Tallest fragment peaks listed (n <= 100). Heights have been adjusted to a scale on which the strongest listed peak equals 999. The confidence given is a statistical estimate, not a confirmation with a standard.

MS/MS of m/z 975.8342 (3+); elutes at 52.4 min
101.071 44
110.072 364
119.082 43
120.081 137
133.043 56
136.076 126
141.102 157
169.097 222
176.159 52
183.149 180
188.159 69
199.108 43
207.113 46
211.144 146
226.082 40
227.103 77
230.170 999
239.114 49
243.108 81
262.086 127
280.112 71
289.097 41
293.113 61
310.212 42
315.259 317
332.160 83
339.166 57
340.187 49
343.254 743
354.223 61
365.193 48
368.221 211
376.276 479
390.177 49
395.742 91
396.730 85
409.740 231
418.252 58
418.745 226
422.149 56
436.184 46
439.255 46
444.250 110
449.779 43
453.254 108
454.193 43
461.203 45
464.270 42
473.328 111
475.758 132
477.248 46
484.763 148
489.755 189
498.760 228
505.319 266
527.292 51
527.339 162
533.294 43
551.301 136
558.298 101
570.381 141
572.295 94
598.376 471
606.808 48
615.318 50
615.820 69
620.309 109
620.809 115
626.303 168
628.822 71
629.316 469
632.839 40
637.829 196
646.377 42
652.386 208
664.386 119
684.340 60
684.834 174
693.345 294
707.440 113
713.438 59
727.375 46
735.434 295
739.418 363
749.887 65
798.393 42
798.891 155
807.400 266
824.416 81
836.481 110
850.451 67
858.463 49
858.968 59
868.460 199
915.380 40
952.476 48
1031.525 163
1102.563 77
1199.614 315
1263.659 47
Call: [TMT6plex]-LPSAHTC[Carbamidomethyl]FNQLDLPAYESFEK[TMT6plex]
Probability: 99%
Monoisotopic mass: 2924.4784 Da | Precursor error: +0.8 ppm | Explained intensity: 76% | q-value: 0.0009 | Protein match: E3 ubiquitin-protein ligase HUWE1 (Huwe1, Q7TMY8) | Location: 4338-4358 | Organism: Mus musculus
Labelled peaks:
- Imm-Q, 101.071
- Imm-H, 110.072
- Imm-F, 120.081
- Imm-C(cam), 133.043
- Imm-Y, 136.076
- internal PA-CO, 141.102
- internal PA, 169.097
- internal LP-CO, 183.149
- internal LP, 211.144
- cleaved tag, 230.170
- internal HT, 239.114
- internal NQ, 243.108
- internal TC[Carbamidomethyl], 262.086
- internal YE, 293.113
- a1+, 315.259
- internal PAY, 332.160
- b1+, 343.254
- b5++, 368.221
- y1+, 376.276
- internal FNQ, 390.177
- b6-H2O++, 409.740
- b6++, 418.745
- internal C[Carbamidomethyl]FN, 422.149
- internal LDLP, 439.255
- internal PAYE, 461.203
- b7-H2O++, 489.755
- b7++, 498.760
- y2+, 505.319
- b3+, 527.339
- a4+, 570.381
- b8++, 572.295
- b4+, 598.376
- b9-H2O++, 620.309
- b9-NH3++, 620.809
- b9++, 629.316
- y3+, 652.386
- b10-H2O++, 684.340
- b10-NH3++, 684.834
- b10++, 693.345
- a5+, 707.440
- b5+, 735.434
- y4+, 739.418
- b11++, 749.887
- b12-H2O++, 798.393
- b12-NH3++, 798.891
- b12++, 807.400
- b6+, 836.481
- y5-H2O+, 850.451
- y5+, 868.460
- y6+, 1031.525
- y7+, 1102.563
- y8+, 1199.614

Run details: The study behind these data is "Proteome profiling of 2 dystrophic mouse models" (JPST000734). Sample origin: Mus musculus. Experimental condition: strain: C57BL/6 background; material: tibialis anterior muscle; health: mixed: healthy and Duchenne muscular dystrophy models; multiplexed genotypes: wild type, mdx, mdx52 (3 mice each); fraction: IEF fraction 72. Protease for the digest: trypsin. Mass spectrometer Q Exactive, fragmentation HCD.